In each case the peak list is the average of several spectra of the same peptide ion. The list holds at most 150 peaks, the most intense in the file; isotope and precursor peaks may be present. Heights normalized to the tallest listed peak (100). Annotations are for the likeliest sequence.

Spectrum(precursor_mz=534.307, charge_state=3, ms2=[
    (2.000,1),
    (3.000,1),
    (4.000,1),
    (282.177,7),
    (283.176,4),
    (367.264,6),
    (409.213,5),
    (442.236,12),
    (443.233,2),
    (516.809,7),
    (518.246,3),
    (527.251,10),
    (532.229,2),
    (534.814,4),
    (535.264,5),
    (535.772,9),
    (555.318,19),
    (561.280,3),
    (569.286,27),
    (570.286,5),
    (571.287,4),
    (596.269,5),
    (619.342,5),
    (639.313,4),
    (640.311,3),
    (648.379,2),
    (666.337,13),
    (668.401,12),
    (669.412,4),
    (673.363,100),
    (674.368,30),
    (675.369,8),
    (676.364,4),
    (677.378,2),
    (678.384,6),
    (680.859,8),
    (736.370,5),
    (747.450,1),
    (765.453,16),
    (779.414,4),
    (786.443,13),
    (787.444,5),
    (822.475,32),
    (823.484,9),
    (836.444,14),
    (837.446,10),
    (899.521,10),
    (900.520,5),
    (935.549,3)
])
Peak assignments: int. LSAH 409.213; y4 442.236; y4 iso1 443.233; y10++ 516.809; y5 555.318; b5 569.286; b5 iso1 570.286; int. PILSAH 619.342; b6 666.337; y6 668.401; y6 iso1 669.412; y7-H2O 747.450; y7 765.453; b7 779.414; y8 822.475; y8 iso1 823.484; b8 836.444; b8 iso1 837.446; y9 935.549
Best hit: KLPDDPLGPILSAHK
Assignment confidence: 0.99
Chemical formula: C73H121N19O21 | Monoisotopic mass: 1599.8984 Da | Bond coverage: 7 of 14 | Stretches of unproven order: K1-D5, S12-K15

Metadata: Sampled organism(s): Zea mays. The technique used to fragment the peptides was CID.